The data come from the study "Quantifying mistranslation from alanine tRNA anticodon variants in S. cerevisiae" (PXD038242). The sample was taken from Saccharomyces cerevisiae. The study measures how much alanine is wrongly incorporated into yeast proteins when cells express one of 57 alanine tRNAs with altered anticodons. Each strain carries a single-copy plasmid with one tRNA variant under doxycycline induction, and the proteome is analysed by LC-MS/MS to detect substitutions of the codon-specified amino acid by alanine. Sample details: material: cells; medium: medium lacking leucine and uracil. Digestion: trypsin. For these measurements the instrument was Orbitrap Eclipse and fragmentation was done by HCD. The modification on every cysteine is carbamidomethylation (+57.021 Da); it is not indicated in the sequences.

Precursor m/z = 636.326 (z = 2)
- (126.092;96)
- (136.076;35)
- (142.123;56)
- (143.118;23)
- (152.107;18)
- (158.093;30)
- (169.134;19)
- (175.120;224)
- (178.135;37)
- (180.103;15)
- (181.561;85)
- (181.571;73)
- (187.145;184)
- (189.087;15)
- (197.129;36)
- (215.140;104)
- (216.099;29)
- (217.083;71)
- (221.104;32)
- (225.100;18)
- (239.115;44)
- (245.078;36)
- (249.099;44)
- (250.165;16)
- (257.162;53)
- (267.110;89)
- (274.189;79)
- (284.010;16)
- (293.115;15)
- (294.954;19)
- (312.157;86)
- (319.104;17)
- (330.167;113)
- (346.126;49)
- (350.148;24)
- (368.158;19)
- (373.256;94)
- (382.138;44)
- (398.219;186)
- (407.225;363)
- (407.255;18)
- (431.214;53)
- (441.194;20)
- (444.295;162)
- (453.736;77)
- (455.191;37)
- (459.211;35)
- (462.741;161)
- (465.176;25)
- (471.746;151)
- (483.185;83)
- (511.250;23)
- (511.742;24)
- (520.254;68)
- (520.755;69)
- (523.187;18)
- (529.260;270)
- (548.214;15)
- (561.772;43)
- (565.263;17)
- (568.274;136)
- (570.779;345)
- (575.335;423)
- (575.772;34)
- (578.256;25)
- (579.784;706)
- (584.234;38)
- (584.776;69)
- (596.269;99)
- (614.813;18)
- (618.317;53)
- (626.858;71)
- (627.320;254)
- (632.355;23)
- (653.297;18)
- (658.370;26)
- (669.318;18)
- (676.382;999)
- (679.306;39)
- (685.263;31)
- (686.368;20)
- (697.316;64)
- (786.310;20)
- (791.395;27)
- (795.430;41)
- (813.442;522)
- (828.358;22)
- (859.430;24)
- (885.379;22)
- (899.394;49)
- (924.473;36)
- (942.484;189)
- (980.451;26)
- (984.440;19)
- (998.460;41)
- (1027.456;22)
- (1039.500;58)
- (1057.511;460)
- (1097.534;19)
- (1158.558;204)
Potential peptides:
1) ITDEHTMAVVR - 99%
Modifications: none | Chemical formula: C53H90N16O18S | Monoisotopic mass: 1270.6340 Da | Bonds covered: 10 of 10 | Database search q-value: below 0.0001 | Organism: Saccharomyces cerevisiae | Measured neutral mass: 1270.637 Da | Order not shown by the fragments: none
Fragment assignments: 158.093 y1-NH3; 175.120 y1; 187.145 a2; 189.087 int TD-CO; 197.129 b2-H2O; 215.140 b2; 217.083 int TD; 221.104 int HT-H2O; 239.115 int HT; 245.078 int DE; 249.099 int EH-H2O; 257.162 y2-NH3; 267.110 int EH; 274.189 y2; 312.157 b3-H2O; 330.167 b3; 346.126 int TDE; 350.148 int EHT-H2O; 368.158 int EHT; 373.256 y3; 382.138 int DEH; 398.219 y7-H2O²⁺; 407.225 y7²⁺; 431.214 a4; 441.194 b4-H2O; 444.295 y4; 459.211 b4; 462.741 y8-H2O²⁺; 471.746 y8²⁺; 483.185 int TDEH; 520.254 y9-H2O²⁺; 520.755 y9-H2O²⁺ M+1; 529.260 y9²⁺; 568.274 a5; 570.779 y10-H2O²⁺; 575.335 y5; 578.256 b5-H2O; 579.784 y10²⁺; 596.269 b5; 627.320 precursor-H2O²⁺; 658.370 y6-H2O; 669.318 a6; 676.382 y6; 679.306 b6-H2O; 697.316 b6; 795.430 y7-H2O; 813.442 y7; 828.358 b7; 899.394 b8; 924.473 y8-H2O; 942.484 y8; 980.451 b9-H2O; 998.460 b9; 1039.500 y9-H2O; 1057.511 y9; 1097.534 b10; 1158.558 y10